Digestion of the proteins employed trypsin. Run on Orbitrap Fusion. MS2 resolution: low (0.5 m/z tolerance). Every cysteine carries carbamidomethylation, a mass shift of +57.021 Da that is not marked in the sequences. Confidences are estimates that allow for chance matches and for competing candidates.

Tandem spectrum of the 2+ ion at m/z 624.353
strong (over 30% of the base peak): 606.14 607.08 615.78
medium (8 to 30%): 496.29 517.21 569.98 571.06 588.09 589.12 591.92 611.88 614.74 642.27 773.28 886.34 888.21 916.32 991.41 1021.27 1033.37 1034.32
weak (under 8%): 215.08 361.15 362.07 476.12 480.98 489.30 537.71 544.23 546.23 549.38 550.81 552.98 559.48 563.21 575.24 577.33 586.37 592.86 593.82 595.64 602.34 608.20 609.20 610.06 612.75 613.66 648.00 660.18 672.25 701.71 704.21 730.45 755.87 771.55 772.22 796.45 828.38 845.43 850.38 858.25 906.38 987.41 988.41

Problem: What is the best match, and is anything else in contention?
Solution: TLFIINGVQDK (secure)

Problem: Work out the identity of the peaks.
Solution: 546.23 -> y5 | 660.18 -> y6 | 773.28 -> y7 | 886.34 -> y8 | 1033.37 -> y9 | 517.21 -> y9++ | 215.08 -> b2 | 362.07 -> b3 | 642.27 -> y6-H2O | 1034.32 -> y9 M+1

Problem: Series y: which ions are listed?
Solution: y5, y6, y7, y8 and y9.

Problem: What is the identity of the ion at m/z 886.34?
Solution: mz=886.34; ion=y8; description=the last 8 residues (IINGVQDK), charge 1+

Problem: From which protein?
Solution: FAD-binding domain-containing protein (KP509_31G037200, A0A8T2QXV4), residues 230 to 240.